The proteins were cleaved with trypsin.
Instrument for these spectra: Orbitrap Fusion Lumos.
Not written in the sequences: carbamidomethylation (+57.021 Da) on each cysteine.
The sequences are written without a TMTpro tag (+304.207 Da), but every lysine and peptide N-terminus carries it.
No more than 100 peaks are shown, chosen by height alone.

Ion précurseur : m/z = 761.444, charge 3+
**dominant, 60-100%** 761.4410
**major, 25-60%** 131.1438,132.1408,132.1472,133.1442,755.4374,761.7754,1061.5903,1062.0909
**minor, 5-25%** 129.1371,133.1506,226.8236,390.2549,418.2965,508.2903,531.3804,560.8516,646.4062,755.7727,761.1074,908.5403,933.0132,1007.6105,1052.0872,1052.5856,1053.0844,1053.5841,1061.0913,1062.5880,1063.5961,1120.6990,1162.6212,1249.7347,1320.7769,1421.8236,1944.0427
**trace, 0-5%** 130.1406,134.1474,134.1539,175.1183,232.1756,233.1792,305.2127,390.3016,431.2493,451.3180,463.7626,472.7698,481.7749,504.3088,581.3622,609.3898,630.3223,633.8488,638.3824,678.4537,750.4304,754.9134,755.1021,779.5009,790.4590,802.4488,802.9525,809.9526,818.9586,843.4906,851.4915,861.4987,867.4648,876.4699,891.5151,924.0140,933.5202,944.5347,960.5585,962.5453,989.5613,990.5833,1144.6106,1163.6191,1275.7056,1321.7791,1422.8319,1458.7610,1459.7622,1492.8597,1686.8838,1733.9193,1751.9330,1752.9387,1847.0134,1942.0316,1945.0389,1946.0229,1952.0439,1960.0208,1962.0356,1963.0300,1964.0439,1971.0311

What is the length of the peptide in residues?
Peptide length = 15 residues.

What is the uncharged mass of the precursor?
A neutral mass of 2281.310 Da follows from (m/z − 1.00728) × 3.

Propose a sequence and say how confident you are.
LIDQSTAEIVETAKR
Reliability: very strong, 99%
Other contenders: none found

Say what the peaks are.
tag reporter 129.14
tag reporter 130.14
tag reporter 131.14
tag reporter 132.14
tag reporter 132.15
tag reporter 133.14
tag reporter 133.15
tag reporter 134.15
tag reporter 134.15
y1 175.12
intact tag 305.21
y4^2 390.25
a1 390.30
b1 418.30
y6^2 504.31
b2 531.38
y7^2 560.85
b3 646.41
y3 678.45
precursor-H2O^3 755.44
precursor-H2O^3 M+1 755.77
precursor^3 761.44
precursor^3 M+1 761.78
y4 779.50
y12-H2O^2 809.95
y12^2 818.96
b5-H2O 843.49
b5 861.50
y13-H2O^2 867.46
y13^2 876.47
y5-NH3 891.52
y5 908.54
y14-H2O^2 924.01
y14^2 933.01
y14^2 M+1 933.52
b6-H2O 944.53
b6 962.55
y6-NH3 990.58
y6 1007.61
y7 1120.70
b8-H2O 1144.61
b8 1162.62
b8 M+1 1163.62
y8 1249.73
b9 1275.71
y9 1320.78
y9 M+1 1321.78
y10 1421.82
y10 M+1 1422.83
y13-H2O 1733.92
y13 1751.93
y13 M+1 1752.94
y14-H2O 1847.01

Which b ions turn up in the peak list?
b1, b2, b3, b5, b6, b8 and b9.